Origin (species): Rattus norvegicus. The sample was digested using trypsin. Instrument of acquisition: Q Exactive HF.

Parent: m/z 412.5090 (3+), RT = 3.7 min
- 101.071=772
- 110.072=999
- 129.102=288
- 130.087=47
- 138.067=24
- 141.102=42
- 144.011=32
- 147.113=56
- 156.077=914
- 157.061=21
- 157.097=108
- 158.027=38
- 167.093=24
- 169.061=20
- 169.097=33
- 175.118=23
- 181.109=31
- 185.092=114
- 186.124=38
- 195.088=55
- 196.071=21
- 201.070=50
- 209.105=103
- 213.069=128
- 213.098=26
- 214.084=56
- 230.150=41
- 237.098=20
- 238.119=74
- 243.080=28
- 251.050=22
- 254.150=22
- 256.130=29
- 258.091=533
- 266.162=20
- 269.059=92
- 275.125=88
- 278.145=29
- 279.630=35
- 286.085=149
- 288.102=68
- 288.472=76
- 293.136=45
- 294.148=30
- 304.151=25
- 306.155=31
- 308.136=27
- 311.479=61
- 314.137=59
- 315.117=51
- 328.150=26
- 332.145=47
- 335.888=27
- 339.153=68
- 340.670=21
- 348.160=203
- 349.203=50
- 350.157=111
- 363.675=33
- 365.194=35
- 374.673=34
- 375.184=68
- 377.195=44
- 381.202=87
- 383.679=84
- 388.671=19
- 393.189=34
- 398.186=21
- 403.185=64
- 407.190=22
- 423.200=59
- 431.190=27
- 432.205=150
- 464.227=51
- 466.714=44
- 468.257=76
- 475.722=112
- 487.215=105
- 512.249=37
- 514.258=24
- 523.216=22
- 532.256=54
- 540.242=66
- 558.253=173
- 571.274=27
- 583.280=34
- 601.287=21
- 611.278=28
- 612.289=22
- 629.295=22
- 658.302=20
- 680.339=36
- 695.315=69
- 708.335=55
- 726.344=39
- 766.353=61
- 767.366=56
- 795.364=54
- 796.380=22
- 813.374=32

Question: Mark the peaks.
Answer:
  110.072 Imm-H
  156.077 y1
  258.091 a2
  348.160 y6^2
  558.253 y5
  432.205 y8^2
  286.085 b2
  185.092 int(SP)
  475.722 y9^2
  350.157 y3
  157.097 int(SP-28)
  487.215 y4
  209.105 int(AH)
  275.125 y2-18
  383.679 y7^2
  288.472 y8^3
  238.119 int(SPA-18)
  695.315 y6
  403.185 int(HAHG)
  766.353 y7
  195.088 int(HG)
  332.145 y3-18
  293.136 y2
  466.714 y9-18^2
  377.195 int(PAHA)
  141.102 int(PA-28)
  279.630 y5^2
  393.189 int(SPAH)
  169.097 int(PA)
  306.155 int(PAH)
  181.109 int(AH-28)
  256.130 int(SPA)
  571.274 int(PAHAHG)
  138.067 y1-18
  167.093 int(HG-28)

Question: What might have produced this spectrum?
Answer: {"GC[Nethylmaleimide]SPAHAHGHH": "99%"}